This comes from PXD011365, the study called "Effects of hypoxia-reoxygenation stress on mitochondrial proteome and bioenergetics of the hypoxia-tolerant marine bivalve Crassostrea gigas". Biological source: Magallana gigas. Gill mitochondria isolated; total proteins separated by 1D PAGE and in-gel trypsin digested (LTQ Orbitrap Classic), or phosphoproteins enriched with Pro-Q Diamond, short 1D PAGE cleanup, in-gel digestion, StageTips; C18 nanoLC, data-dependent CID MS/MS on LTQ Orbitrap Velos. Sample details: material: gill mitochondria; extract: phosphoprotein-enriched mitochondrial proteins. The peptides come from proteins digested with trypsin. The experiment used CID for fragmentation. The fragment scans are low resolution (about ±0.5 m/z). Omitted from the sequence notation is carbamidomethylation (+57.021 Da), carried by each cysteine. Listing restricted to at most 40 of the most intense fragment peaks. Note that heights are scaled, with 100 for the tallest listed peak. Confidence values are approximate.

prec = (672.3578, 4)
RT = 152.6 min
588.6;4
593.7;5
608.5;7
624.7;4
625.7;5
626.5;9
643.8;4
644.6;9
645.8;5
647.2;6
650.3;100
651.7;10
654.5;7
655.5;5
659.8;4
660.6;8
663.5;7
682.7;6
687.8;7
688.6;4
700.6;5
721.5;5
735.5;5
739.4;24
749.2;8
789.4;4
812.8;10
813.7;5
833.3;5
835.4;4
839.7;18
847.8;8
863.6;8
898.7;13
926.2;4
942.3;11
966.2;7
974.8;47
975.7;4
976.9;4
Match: AVASLLAIPDADKSPQMNEFLSQIK
Posterior probability: 0.90
Other candidates: none in contention
PTMs: none
Share of listed intensity explained: 50%
Bonds covered: 4 of 24
Neutral mass: 2685.402 Da
Fragment annotation: 650.3 [y17+++]; 974.8 [y17++]; 739.4 [b8]; 839.7 [y23+++]; 626.5 [b7]; 721.5 [b8-H2O]; 735.5 [y6]